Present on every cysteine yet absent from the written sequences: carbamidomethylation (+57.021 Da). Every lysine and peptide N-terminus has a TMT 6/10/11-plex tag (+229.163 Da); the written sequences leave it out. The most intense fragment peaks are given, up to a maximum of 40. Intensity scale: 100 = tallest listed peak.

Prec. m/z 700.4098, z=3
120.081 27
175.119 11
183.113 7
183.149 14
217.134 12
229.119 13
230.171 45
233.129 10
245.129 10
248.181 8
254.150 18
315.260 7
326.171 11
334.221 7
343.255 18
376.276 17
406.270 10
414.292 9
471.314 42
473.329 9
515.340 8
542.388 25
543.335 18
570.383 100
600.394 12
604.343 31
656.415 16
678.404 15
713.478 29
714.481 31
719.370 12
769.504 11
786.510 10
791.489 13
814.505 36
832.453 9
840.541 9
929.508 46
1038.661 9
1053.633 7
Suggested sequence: LAGVPFLGSVPLDSQLTR
Conf.: 0.99
Next best: none found
Formula: C93[13C]4H160N23[15N]O27; Calculated mass: 2098.1989 Da; Precursor mass error: +4.1 ppm; Matched intensity: 66%; Bond coverage: 10 of 17; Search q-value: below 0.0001; Measured neutral mass: 2098.208 Da
What each peak is:
120.081	immonium F
175.119	y1
217.134	int. PF-CO
229.119	int. LD
230.171	whole tag
245.129	int. PF
254.150	int. GVP
315.260	a1
326.171	int. PLD
343.255	b1
414.292	b2
471.314	b3
542.388	a4
570.383	b4
604.343	y5
719.370	y6
786.510	a6
814.505	b6
832.453	y7
929.508	y8
1053.633	b9-H2O

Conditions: The sample material stems from Mus musculus. Sample details: material: skeletal muscle. Digestion: trypsin. Instrument: Q Exactive HF.